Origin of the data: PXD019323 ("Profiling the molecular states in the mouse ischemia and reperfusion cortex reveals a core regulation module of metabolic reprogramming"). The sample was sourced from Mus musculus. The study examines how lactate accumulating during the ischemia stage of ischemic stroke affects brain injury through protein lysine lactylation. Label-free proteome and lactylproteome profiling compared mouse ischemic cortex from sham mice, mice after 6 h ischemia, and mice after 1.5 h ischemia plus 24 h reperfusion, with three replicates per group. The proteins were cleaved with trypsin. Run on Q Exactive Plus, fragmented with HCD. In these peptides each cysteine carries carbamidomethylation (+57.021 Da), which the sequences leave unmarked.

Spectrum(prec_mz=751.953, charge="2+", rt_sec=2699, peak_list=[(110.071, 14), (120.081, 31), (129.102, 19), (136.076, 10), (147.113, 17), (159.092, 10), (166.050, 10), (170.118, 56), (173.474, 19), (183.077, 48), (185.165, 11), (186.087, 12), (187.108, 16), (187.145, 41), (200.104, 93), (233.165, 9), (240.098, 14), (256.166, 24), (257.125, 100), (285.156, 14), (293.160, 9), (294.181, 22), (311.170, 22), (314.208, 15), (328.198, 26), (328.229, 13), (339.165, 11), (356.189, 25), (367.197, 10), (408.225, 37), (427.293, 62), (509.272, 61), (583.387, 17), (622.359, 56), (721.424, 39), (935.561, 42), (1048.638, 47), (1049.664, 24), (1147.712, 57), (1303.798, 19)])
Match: AQGVVLK[+86.0368]VLTNFK
Confidence: 90%
Runners-up: none
PTMs: hydroxyisobutyrylation on K7
Intensity explained: 75%
Observed mass: 1501.891 Da
Order taken from the database: A1-Q2
Peak labels:
- y_1, 147.11
- y_2, 294.18
- y_3, 408.23
- y_4, 509.27
- y_5, 622.36
- y_6, 721.42
- y_7, 935.56
- y_8, 1048.64
- y_9, 1147.71
- y_11, 1303.80
- b_2, 200.10
- b_3, 257.13
- b_4, 356.19
- y_1-H2O, 129.10
- b_2-NH3, 183.08
- b_3-NH3, 240.10
- b_4-NH3, 339.17
- a_4, 328.20
- int. QG, 186.09
- int. GVV, 256.17
- int. QGV, 285.16
- int. K[+86.0368]V, 314.21
- int. VLK[+86.0368], 427.29
- immonium F, 120.08